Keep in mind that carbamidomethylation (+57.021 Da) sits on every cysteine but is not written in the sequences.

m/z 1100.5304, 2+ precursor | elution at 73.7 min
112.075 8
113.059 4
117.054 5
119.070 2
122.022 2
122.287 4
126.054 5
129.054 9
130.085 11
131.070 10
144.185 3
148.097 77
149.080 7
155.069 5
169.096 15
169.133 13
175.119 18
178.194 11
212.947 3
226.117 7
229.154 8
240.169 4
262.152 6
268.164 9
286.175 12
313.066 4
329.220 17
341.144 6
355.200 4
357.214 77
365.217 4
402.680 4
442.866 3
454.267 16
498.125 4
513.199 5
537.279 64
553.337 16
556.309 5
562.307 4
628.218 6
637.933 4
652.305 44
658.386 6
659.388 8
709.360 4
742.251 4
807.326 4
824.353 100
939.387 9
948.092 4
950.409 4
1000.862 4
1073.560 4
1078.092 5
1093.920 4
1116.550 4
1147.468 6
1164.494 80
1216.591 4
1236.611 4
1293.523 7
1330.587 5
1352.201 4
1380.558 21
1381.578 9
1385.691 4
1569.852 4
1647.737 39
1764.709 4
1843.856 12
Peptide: [Dimethyl]-VTGAPVPAVSEPQDGDDFQSR
Chance of being right: 90%
Modifications: dimethylation on the N-terminus; Calculated mass: 2199.0444 Da; Mass error: +0.8 ppm; Share of listed intensity explained: 67%; Cleavages seen: 14 of 20; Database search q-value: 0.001; Species: Mus musculus; Stretches of unproven order: V1-T2, P7-V9, P12-Q13, G15-D16, F18-Q19
What each peak is: [(824.353, "y7"), (1164.494, "y10"), (357.214, "b4"), (537.279, "y4"), (652.305, "y5"), (1647.737, "y15"), (1380.558, "y12"), (175.119, "y1"), (329.220, "a4"), (553.337, "b6"), (454.267, "b5"), (169.096, "int(AP)"), (286.175, "b3"), (1843.856, "y17"), (939.387, "y8"), (268.164, "b3-H2O"), (229.154, "b2"), (1293.523, "y11"), (226.117, "int(PQ)"), (628.218, "int(PQDGDD)"), (1147.468, "y10-NH3"), (262.152, "y2"), (341.144, "int(PQD)"), (355.200, "int(PAVS)"), (365.217, "int(APVP)"), (807.326, "y7-NH3")]

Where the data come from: The sample originates from Mus musculus. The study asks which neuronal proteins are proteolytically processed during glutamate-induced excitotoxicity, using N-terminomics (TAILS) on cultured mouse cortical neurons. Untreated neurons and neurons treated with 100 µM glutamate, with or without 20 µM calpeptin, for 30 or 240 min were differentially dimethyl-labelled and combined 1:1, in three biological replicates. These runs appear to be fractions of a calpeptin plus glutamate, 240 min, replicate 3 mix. Experimental condition: strain: C57BL/6; material: primary cortical neurons (embryonic, 7 days in vitro); medium: neurobasal medium with B27; extract: N-terminal peptide enrichment (TAILS); fraction: fraction 1. Proteolysis: trypsin. Instrument and fragmentation method: LTQ Orbitrap, HCD.